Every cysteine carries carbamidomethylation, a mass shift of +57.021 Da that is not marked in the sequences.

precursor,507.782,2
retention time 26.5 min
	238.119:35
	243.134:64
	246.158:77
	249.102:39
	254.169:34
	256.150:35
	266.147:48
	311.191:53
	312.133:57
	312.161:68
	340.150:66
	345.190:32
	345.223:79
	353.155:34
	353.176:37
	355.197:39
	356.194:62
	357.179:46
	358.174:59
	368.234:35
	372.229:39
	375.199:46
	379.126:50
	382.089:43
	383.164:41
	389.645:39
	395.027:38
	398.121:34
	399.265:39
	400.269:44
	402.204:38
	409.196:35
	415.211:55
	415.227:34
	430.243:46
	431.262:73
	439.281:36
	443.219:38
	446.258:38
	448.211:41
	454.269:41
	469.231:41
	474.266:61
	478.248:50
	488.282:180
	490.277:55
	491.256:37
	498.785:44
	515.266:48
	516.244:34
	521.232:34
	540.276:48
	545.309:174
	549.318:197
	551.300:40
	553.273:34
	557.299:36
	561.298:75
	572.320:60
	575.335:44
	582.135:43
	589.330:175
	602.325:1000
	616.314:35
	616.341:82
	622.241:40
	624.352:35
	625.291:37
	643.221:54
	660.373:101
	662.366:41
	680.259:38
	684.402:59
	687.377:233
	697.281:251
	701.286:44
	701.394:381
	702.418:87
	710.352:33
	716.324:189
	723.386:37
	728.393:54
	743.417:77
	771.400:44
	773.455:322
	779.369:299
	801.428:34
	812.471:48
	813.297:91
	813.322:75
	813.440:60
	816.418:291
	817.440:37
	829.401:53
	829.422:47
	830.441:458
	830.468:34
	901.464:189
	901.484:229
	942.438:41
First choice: LAEVGAEIGR
Match confidence: very high, 99%
Mods: none; Order not shown by the fragments: I8-R10
Identified fragments: 602.325 y6+ | 830.441 y8+ | 701.394 y7+ | 901.464 y9+ | 545.309 y5+ | 345.223 y3+ | 474.266 y4+ | 357.179 int. AEVG
Looks chimeric with: IEALGTGGGIK/2 at m/z 508.29, with 243.134 b2+ | 431.262 y5+ | 589.330 y7+ | 702.418 y8+ | 773.455 y9+

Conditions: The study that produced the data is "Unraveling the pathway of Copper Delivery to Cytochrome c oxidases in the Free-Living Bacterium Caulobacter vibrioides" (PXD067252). organism=Caulobacter vibrioides NA1000. Experimental condition: strain: NA1000; material: whole cells. The proteins had been digested by trypsin. Run on timsTOF Pro.